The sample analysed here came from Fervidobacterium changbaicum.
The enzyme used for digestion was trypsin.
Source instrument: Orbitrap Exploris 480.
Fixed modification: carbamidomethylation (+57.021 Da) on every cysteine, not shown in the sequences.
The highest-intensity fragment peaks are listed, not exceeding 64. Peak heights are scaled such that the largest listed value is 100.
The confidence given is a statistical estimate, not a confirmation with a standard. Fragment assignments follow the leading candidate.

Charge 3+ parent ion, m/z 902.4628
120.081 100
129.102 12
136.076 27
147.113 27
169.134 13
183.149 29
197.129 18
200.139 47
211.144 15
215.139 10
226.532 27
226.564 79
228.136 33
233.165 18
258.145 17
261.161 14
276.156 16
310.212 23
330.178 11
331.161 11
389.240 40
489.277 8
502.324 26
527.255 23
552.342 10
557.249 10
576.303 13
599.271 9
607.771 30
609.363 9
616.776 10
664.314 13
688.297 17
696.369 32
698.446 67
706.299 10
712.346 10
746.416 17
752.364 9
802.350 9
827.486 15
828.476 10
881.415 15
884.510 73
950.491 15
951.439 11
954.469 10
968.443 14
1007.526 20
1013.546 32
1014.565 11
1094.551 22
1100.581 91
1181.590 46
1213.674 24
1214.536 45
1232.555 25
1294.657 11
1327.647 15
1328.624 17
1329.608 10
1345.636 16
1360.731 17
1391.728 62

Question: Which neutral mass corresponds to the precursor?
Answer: Result 2704.367 Da; calc: (m/z − 1.00728) × 3.

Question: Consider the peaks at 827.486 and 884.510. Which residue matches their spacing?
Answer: Subtraction gives 57.024, which matches the residue mass of glycine (G) (57.021).

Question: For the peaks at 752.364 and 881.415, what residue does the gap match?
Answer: Measured gap 129.051 versus residue mass 129.043: a match to glutamate (E).

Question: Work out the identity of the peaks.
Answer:
imm(F) 120.081
y10 1100.581
y8 884.510
y6 698.446
a2 200.139
b11-H2O 1214.536
y3 389.240
b2 228.136
y9 1013.546
imm(Y) 136.076
y1 147.113
y4 502.324
b11 1232.555
y11 1213.674
internal-PVI 310.212
b5 527.255
internal-PV 197.129
internal-IF-CO 233.165
y2-H2O 258.145
y12 1360.731
b12-NH3 1328.624
y2 276.156
b12 1345.636
y7 827.486
b8 881.415
b12-H2O 1327.647
internal-IF 261.161
b9 968.443
internal-PV-CO 169.134
y1-H2O 129.102
internal-TI 215.139
internal-PQESYT 706.299
internal-PVILE 552.342
b7 752.364

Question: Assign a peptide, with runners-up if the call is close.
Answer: NIGQNPQESYTIFLSEGEPVILEK - firm, 99%